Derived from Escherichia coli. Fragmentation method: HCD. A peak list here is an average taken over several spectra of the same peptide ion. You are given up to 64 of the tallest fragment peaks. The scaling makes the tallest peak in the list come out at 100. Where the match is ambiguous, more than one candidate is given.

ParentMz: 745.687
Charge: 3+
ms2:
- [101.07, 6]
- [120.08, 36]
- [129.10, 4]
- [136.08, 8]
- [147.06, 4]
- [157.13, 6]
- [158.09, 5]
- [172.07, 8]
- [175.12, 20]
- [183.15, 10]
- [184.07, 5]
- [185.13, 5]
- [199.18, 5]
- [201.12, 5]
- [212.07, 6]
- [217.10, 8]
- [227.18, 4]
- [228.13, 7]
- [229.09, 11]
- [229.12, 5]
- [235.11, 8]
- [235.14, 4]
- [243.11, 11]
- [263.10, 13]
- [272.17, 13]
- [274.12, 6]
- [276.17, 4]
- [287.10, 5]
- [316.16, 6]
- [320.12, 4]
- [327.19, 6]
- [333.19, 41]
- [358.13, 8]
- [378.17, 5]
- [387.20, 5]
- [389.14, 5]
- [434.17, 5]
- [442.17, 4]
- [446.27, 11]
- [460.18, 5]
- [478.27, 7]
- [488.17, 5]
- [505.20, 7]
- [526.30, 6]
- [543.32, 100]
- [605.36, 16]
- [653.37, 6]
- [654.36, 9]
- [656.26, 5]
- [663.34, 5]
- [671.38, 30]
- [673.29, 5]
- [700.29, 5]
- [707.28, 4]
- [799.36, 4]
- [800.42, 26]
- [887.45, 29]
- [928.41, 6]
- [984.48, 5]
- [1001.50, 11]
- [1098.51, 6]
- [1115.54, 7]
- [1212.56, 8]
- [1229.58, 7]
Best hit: FDGNAC[Carbamidomethyl]VL[Oxidation]LNNNSEQPIGTR, probability 0.99
Mods: carbamidomethylation on C6 and oxidation on L8 | Share of listed intensity explained: 75% | Cleavages seen: 15 of 19 | Protein: Large ribosomal subunit protein uL14 (rplN, P0ADY3) | Location: 79-98 | Organism: Escherichia coli
Assigned peaks: 175.12 (y1) | 276.17 (y2) | 333.19 (y3) | 446.27 (y4) | 543.32 (y5) | 272.17 (y5++) | 671.38 (y6) | 800.42 (y7) | 887.45 (y8) | 1001.50 (y9) | 1115.54 (y10) | 1229.58 (y11) | 263.10 (b2) | 320.12 (b3) | 434.17 (b4) | 505.20 (b5) | 158.09 (y1-NH3) | 316.16 (y3-NH3) | 526.30 (y5-NH3) | 653.37 (y6-H2O) | 654.36 (y6-NH3) | 327.19 (y6-H2O++) | 984.48 (y9-NH3) | 1098.51 (y10-NH3) | 1212.56 (y11-NH3) | 488.17 (b5-NH3) | 235.11 (a2) | 172.07 (internal-GN) | 228.13 (internal-LN) | 229.09 (internal-NN) | 243.11 (internal-GNA) | 287.10 (internal-DGN) | 358.13 (internal-DGNA) | 101.07 (immonium Q) | 120.08 (immonium F)